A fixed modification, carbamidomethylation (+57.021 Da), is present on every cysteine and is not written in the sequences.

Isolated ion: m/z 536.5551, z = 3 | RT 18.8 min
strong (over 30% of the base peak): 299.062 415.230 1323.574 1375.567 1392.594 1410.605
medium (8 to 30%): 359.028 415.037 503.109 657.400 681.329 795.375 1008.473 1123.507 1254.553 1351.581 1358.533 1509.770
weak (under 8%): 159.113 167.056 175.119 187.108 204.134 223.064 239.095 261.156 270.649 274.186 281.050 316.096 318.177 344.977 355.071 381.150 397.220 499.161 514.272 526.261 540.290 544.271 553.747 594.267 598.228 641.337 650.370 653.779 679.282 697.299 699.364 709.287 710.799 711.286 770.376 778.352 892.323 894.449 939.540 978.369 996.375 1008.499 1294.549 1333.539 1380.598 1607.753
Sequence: VSS[Phospho]MDNVNHEPGGGK (prob. 0.95)
Mods: phosphorylation on S3 | Matched intensity: 43% | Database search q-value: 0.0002 | Source protein: Microtubule-associated protein (LOC113068729, A0A6P6MKU1) | Observed mass: 1606.643 Da
Peak assignments: 159.113 a2+ | 187.108 b2+ | 204.134 y2+ | 261.156 y3+ | 318.177 y4+ | 381.150 int. NHE | 415.230 y5+ | 526.261 y6-H2O+ | 544.271 y6+ | 553.747 y11-NH3++ | 653.779 b13-H3PO4++ | 681.329 y7+ | 711.286 y13++ | 778.352 y8-NH3+ | 795.375 y8+ | 894.449 y9+ | 1008.473 y10+ | 1123.507 y11+ | 1254.553 y12+ | 1323.574 y13-H3PO4+ | 1410.605 y14-H3PO4+

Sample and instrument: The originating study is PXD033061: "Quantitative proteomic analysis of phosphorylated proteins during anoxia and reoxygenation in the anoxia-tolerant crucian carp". The sample was obtained from Carassius carassius. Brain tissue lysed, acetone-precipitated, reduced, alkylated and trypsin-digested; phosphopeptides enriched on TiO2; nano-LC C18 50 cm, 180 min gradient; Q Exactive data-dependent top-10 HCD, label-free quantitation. Conditions of this sample: material: brain; extract: phosphopeptides (TiO2 enrichment). Peptides were generated by digestion with trypsin. MS instrument: Q Exactive.